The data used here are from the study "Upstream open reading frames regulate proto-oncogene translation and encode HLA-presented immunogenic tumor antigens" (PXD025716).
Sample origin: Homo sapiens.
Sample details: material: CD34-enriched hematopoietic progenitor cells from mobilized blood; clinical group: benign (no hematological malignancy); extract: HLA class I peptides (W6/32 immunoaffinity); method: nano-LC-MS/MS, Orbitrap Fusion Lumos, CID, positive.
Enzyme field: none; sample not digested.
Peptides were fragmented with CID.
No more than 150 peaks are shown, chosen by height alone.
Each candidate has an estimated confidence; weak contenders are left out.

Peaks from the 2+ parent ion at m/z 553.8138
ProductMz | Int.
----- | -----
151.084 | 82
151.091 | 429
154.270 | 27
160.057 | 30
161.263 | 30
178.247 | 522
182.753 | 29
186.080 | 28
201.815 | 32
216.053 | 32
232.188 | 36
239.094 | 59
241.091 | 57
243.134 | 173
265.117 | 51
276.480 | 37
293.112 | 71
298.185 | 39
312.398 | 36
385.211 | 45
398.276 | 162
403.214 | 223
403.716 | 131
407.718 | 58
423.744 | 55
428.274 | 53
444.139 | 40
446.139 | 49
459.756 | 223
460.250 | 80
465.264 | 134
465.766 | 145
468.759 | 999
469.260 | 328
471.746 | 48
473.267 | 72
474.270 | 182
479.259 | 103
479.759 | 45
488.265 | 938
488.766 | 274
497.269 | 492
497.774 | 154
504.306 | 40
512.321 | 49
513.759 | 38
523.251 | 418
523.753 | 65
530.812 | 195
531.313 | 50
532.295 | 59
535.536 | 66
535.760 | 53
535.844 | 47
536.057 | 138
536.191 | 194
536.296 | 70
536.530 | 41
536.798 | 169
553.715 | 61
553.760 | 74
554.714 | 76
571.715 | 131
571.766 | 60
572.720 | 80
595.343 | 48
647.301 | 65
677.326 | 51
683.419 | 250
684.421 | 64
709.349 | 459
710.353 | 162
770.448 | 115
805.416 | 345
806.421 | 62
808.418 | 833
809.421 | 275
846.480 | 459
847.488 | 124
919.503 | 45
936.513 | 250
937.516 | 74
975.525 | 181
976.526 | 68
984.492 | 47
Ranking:
1) GLKVREYEL - 99%
PTMs: none
Error: -0.1 ppm
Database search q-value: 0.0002
Organism: Homo sapiens
Neutral mass: 1105.613 Da
Fragment annotation:
- y5, 709.349
- y6, 808.418
- y7, 936.513
- y7++, 468.759
- b4, 398.276
- b6, 683.419
- b7, 846.480
- b7++, 423.744
- b8, 975.525
- b8++, 488.265
- y2-H2O, 243.134
- y7-H2O++, 459.756
- y7-NH3++, 460.250
- b8-H2O++, 479.259
- internal-EY-CO, 265.117
- internal-EY, 293.112
- y7++ isotope, 469.260
- b8-H2O++ isotope, 479.759
- b8++ isotope, 488.766
- b6 isotope, 684.421
- y5 isotope, 710.353
- y6 isotope, 809.421
- b7 isotope, 847.488
- y7 isotope, 937.516
- b8 isotope, 976.526